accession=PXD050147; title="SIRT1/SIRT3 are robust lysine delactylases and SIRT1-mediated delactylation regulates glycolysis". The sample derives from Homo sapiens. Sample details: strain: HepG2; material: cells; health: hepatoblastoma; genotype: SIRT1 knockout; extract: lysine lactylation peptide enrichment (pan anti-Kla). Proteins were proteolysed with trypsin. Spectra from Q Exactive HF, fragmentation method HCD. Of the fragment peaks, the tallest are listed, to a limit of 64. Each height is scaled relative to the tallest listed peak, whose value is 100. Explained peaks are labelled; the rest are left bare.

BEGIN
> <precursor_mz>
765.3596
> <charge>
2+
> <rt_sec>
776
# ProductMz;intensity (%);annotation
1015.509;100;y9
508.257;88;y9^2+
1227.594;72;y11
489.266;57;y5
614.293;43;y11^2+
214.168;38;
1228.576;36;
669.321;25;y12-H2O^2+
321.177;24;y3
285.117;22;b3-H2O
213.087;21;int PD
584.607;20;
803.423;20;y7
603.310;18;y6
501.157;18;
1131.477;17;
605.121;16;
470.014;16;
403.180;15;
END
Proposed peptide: SSQPDPDK(lac)NPASSK
Chance of being right: 40%
Not ruled out: other 60%
Neutral mass: 1528.705 Da